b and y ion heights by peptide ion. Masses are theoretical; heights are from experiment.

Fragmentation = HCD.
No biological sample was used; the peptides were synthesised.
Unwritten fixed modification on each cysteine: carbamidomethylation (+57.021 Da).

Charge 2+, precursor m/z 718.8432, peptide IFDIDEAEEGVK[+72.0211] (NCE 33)
261.160 44 b2
375.224 7 y3
376.187 37 b3
504.266 20 y4
633.309 14 y5
704.346 11 y6
833.389 15 y7
948.416 58 y8
1061.500 77 y9
1176.527 100 y10
1323.595 28 y11

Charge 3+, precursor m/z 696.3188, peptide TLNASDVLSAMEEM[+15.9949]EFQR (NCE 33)
175.119 100 y1
215.139 42 b2
303.178 56 y2
329.182 33 b3
400.219 20 b4
450.246 52 y3
558.228 10 y8++
579.289 60 y4
602.278 41 b6
701.346 35 b7
726.324 55 y5
855.367 60 y6
984.409 89 y7
1115.450 64 y8
1186.487 21 y9
1273.519 49 y10
1386.603 23 y11

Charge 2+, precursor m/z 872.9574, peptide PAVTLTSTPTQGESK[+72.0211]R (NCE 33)
169.097 64 b2
175.119 100 y1
268.166 36 b3
369.213 26 b4
824.431 21 y15++
974.490 79 y8
1075.538 12 y9
1162.570 43 y10
1263.618 62 y11
1376.702 12 y12
1477.749 26 y13

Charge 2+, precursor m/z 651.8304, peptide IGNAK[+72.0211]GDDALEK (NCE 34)
147.113 26 y1
171.113 15 b2
276.155 42 y2
285.156 29 b3
356.193 14 b4
389.239 12 y3
460.277 17 y4
474.238 8 y8++
509.756 6 y9++
556.309 5 b5
566.778 1 y10++
575.304 16 y5
578.778 1 b11++
690.330 8 y6
728.357 1 b7
747.352 100 y7
914.421 2 b9
947.468 46 y8
1018.505 34 y9
1132.548 9 y10
1189.570 27 y11

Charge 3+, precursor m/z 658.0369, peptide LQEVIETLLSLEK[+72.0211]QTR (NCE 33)
175.119 18 y1
242.150 36 b2
276.167 10 y2
302.674 2 y4++
367.196 3 y5++
371.193 14 b3
404.225 15 y3
423.738 4 y6++
467.254 2 y7++
470.261 16 b4
583.345 8 b5
604.341 37 y4
712.388 5 b6
733.384 58 y5
813.435 15 b7
846.468 36 y6
926.519 5 b8
933.500 100 y7
1046.584 30 y8
1159.668 3 y9
1260.716 4 y10

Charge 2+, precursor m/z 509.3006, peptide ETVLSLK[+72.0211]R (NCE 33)
175.119 71 y1
231.098 2 b2
330.166 15 b3
375.235 17 y2
443.250 2 b4
444.779 2 y7++
488.319 17 y3
575.351 100 y4
688.435 74 y5
888.551 2 y7